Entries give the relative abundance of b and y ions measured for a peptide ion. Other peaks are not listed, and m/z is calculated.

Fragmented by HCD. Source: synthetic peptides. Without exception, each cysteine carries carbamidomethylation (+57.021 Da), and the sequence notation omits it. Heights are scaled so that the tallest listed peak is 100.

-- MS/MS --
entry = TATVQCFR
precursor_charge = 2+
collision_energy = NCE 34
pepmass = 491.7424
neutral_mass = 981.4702
173.092[48.5] = b2|175.119[16.5] = y1|274.140[13.7] = b3|305.642[5.7] = y4++|322.187[6.9] = y2|405.700[1.4] = y6++|482.218[28.9] = y3|610.277[100.0] = y4|709.345[45.1] = y5|810.393[77.6] = y6
881.430[7.4] = y7

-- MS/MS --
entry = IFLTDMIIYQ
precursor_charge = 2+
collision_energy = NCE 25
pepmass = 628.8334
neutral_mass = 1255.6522
147.076[71.7] = y1|261.160[13.8] = b2|310.140[100.0] = y2|374.244[4.4] = b3|423.224[10.3] = y3|475.292[2.1] = b4|536.308[4.9] = y4|590.318[4.2] = b5|721.359[28.5] = b6|834.443[39.4] = b7
883.423[0.5] = y7|947.527[13.5] = b8|996.507[1.8] = y8|1110.590[2.2] = b9

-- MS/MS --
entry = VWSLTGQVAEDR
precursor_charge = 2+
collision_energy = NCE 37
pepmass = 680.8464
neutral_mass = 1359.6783
175.119[32.0] = y1|286.155[28.5] = b2|290.146[18.4] = y2|373.187[10.9] = b3|419.188[4.3] = y3|490.226[15.1] = y4|589.294[11.4] = y5|717.353[6.8] = y6|774.374[42.5] = y7|875.422[53.5] = y8
988.506[24.6] = y9|1075.538[100.0] = y10|1261.617[3.8] = y11

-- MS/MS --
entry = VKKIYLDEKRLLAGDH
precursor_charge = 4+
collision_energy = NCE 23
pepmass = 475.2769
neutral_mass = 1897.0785
156.077[8.4] = y1|228.171[9.7] = b2|303.847[2.2] = y8+++|316.710[1.6] = b5++|328.125[1.3] = y3|346.861[37.1] = y9+++|356.266[1.5] = b3|373.252[6.0] = b6++|385.204[3.1] = y10+++|399.162[2.6] = y4
422.898[3.8] = y11+++|425.259[1.8] = b10+++|430.766[5.3] = b7++|455.267[11.7] = y8++|469.350[1.9] = b4|477.253[4.6] = y12+++|495.287[3.4] = b8++|500.648[2.3] = b12+++|514.947[11.0] = y13+++|519.788[8.9] = y9++
557.646[100.0] = y14+++|577.302[20.3] = y10++|581.677[10.6] = b15+++|600.344[35.6] = y15+++|632.413[1.9] = b5|633.844[6.6] = y11++|715.375[6.7] = y12++|771.917[3.9] = y13++|835.965[1.0] = y14++|860.524[8.4] = b7